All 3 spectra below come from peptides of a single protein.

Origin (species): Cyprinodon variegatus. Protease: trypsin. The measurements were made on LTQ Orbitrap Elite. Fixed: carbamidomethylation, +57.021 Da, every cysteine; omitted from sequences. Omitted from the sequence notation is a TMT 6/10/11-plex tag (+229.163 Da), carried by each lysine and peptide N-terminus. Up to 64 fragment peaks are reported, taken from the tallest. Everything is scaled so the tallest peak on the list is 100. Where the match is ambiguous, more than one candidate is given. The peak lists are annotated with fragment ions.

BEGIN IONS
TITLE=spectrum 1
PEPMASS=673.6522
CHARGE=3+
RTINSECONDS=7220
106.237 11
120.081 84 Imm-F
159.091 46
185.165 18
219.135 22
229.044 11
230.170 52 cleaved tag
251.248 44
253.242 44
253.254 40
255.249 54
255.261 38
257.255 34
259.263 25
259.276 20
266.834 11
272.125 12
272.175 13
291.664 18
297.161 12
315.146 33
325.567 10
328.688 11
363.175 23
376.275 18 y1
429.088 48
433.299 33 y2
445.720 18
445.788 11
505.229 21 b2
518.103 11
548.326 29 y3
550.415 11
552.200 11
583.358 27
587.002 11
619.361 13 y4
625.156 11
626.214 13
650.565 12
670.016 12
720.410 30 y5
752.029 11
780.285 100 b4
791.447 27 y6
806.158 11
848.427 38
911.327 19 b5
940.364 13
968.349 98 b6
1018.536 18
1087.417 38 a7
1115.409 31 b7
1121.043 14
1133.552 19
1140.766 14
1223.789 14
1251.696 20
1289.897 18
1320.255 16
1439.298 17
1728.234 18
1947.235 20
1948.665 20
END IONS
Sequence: CDCDMGFIATADGK (confidence 99%)

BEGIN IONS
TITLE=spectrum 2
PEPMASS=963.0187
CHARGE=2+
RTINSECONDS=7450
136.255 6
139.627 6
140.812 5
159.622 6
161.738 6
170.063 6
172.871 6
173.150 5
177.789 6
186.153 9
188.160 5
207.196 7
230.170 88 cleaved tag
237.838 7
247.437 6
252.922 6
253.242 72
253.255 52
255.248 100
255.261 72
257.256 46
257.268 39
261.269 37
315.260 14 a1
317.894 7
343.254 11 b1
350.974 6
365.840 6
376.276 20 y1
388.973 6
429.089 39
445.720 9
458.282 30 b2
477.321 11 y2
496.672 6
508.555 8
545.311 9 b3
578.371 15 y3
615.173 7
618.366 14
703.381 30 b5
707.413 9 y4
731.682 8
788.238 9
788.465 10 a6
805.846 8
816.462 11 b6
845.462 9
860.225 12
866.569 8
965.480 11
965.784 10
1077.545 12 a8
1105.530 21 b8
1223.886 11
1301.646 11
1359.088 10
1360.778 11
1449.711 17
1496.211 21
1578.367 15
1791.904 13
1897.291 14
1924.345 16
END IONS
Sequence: LDSTGLECIETTK (confidence 99%)

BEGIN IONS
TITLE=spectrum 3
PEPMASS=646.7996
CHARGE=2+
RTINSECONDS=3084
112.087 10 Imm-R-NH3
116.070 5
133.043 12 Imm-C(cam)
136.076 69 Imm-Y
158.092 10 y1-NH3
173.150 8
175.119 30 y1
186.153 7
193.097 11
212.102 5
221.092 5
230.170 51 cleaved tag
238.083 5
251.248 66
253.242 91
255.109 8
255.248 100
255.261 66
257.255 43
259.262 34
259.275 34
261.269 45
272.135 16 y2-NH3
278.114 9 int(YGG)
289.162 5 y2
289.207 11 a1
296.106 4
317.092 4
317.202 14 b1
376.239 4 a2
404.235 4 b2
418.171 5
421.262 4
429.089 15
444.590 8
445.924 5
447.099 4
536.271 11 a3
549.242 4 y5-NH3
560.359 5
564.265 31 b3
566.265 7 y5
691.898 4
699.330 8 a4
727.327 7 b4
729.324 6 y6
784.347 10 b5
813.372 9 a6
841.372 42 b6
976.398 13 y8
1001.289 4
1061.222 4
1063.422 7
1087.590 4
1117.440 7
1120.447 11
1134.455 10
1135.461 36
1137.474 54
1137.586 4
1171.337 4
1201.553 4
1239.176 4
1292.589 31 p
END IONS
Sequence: SSCYGGYNR (confidence 99%)

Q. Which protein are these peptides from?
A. Fibrillin-1 (A0A3Q2E0A0).